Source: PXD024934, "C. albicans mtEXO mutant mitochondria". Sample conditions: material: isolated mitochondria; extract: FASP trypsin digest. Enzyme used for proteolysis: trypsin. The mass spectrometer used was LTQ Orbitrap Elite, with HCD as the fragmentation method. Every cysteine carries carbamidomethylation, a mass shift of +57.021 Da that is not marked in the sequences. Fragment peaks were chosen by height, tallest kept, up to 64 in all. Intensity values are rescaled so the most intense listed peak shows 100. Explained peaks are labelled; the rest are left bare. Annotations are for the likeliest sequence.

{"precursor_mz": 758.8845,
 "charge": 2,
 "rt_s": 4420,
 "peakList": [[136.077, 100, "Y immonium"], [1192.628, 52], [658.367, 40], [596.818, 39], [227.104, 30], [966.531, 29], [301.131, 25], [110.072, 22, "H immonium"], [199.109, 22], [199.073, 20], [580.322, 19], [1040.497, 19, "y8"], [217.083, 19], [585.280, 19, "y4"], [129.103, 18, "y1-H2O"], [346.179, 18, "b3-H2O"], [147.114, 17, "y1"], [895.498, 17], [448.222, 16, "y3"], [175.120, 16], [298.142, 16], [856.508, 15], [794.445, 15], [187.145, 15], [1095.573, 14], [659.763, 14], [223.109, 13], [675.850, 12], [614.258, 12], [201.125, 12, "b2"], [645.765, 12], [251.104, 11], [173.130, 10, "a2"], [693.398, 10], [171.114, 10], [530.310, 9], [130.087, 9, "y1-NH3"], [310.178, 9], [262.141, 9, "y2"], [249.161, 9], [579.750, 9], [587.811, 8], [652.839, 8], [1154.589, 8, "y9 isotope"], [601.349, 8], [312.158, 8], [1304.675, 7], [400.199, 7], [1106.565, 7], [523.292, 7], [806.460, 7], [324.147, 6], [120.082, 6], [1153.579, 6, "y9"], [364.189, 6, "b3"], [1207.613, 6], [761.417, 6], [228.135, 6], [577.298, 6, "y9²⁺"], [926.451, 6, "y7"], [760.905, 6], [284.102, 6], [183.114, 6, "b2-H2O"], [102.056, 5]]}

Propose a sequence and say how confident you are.
ISYLNNNIHWDK (0.99)
Another precursor seems to contribute: YHVVDHEYDCVVVGAGGAGLR [z=3] - y1 175.120, b2 301.131, b3 400.199, y6 530.310, y7 601.349, y8 658.367, y10 856.508